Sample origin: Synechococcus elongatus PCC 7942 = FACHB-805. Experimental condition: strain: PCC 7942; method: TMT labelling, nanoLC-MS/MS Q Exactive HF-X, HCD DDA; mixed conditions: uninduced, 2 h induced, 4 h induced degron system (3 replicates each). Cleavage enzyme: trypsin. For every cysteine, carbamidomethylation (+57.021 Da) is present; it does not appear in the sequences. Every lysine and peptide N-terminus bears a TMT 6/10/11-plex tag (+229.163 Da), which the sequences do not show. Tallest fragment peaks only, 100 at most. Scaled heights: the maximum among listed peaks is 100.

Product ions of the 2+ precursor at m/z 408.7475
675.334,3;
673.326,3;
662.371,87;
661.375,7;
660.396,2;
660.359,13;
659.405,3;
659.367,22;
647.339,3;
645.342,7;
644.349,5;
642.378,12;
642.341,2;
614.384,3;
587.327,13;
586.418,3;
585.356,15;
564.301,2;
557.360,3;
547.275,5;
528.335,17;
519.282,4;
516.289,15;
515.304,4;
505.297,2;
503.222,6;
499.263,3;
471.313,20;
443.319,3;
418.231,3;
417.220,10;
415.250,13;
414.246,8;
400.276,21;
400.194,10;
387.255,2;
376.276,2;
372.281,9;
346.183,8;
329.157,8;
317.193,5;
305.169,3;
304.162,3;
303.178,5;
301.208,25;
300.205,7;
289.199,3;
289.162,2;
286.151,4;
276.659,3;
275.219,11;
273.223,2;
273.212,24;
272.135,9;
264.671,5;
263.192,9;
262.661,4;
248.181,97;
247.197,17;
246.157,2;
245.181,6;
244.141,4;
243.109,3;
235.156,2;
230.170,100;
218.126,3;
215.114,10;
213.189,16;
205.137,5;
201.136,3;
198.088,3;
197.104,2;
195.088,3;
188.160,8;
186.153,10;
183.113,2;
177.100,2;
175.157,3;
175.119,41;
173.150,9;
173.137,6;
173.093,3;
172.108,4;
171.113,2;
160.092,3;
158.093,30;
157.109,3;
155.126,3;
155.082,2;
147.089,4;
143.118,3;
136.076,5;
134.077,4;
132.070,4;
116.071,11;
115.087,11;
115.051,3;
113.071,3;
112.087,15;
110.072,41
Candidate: AVAGGGR
Confidence: firm, 99%
Modified residues: only the fixed ones
Calculated monoisotopic mass: 815.4816 Da
Matched intensity: 41%
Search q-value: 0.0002
Residues the ladder does not order: none
Fragment assignments: 112.087 (R-NH3 immonium); 157.109 (y1-H2O); 158.093 (y1-NH3); 175.119 (y1); 215.114 (y2-NH3); 230.170 (intact tag); 243.109 (internal AGGG); 272.135 (y3-NH3); 273.212 (a1); 289.162 (y3); 301.208 (b1); 329.157 (y4-NH3); 346.183 (y4); 372.281 (a2); 400.194 (y5-NH3); 400.276 (b2); 417.220 (y5); 443.319 (a3); 471.313 (b3); 499.263 (y6-NH3); 516.289 (y6); 528.335 (b4); 557.360 (a5); 585.356 (b5); 614.384 (a6); 642.378 (b6)